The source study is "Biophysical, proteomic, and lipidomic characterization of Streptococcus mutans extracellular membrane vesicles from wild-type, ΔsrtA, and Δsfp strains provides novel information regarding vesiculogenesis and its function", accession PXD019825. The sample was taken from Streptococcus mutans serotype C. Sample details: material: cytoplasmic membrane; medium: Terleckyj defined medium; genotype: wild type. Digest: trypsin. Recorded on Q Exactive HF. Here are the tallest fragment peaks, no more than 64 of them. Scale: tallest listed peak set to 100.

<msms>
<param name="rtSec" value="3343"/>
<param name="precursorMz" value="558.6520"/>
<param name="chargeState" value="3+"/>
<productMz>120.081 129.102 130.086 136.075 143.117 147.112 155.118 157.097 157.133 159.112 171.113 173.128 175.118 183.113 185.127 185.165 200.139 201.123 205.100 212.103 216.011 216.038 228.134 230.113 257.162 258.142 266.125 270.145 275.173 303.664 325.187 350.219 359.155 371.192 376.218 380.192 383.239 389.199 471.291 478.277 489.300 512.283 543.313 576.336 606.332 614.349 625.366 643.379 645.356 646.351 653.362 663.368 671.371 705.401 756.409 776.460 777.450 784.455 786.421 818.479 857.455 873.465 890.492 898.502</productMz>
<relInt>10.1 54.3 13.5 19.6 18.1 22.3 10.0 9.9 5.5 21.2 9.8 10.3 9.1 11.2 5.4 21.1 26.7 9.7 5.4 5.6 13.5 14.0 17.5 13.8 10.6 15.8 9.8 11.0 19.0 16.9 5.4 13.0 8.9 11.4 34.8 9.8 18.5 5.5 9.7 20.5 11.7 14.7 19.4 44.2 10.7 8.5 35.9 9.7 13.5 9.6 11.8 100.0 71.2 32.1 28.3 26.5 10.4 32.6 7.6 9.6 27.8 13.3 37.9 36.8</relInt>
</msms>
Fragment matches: 147.11 [y1+ +K]; 275.17 [y2+ +Q]; 376.22 [y3+ +T]; 489.30 [y4+ +L]; 576.34 [y5+ +S]; 663.37 [y6+ +S]; 890.49 [y8+ +NL]; 543.31 [b5+]; 614.35 [b6+ +A]; 671.37 [b7+ +G]; 784.46 [b8+ +I]; 898.50 [b9+ +N]; 129.10 [y1-H2O+]; 130.09 [y1-NH3+]; 257.16 [y2-H2O+]; 258.14 [y2-NH3+]; 471.29 [y4-H2O+]; 645.36 [y6-H2O+]; 873.47 [y8-NH3+]; 653.36 [b7-H2O+]; 643.38 [a7+]; 143.12 [GI-CO internal]; 157.13 [IA-CO internal]; 171.11 [GI internal]; 173.13 [LS-CO internal]; 183.11 [LS-H2O internal]; 185.13 [IA internal]; 200.14 [IN-CO internal]; 201.12 [LS internal]; 212.10 [TQ-H2O internal]; 228.13 [IN internal]; 230.11 [TQ internal]; 359.16 [TEAG internal]; 371.19 [EAGI internal]
Rank 1: KIATEAGINLSSLTQK (confident)
Mass error: -1.1 ppm | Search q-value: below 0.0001 | Protein's organism: Streptococcus mutans | Neutral mass: 1672.934 Da | Residues whose order the peaks leave open: K1-E5